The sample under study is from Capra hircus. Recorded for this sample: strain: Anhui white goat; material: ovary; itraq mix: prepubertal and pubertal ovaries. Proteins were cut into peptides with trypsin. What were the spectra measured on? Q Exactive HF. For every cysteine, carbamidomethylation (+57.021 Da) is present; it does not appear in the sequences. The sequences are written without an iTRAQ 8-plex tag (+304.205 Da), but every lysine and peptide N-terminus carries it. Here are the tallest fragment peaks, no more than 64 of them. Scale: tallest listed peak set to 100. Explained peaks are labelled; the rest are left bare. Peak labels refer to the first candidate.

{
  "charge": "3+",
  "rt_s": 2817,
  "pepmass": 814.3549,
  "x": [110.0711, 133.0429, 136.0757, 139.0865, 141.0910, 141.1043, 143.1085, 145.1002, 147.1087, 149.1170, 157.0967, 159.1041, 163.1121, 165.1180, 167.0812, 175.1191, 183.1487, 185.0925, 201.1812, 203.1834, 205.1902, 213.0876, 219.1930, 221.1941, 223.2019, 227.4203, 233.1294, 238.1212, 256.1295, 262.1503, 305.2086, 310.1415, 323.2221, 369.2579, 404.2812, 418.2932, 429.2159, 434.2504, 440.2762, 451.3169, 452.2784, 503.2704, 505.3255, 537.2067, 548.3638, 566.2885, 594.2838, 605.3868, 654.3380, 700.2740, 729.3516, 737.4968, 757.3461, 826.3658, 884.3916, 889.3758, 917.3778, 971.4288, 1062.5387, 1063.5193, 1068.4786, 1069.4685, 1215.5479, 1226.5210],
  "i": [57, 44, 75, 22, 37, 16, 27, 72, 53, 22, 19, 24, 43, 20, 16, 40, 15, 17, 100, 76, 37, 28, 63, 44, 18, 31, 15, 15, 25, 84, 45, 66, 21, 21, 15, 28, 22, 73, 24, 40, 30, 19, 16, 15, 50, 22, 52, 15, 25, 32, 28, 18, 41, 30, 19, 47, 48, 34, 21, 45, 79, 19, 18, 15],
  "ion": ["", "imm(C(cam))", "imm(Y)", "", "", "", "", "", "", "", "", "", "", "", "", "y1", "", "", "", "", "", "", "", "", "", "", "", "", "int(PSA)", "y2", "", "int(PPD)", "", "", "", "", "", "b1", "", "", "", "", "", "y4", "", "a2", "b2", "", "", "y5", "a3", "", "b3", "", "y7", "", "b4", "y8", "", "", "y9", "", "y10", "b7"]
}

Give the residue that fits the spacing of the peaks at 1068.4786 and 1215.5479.
The spacing of 147.0693 matches phenylalanine (F), whose residue mass is 147.0684.

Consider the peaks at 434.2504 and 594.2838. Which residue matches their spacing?
Observed 160.0334, residue mass 160.0306, matched to cysteine (C) with carbamidomethylation.

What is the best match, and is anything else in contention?
ECYCPPDFPSALYCDSR
Confidence: secure, 99%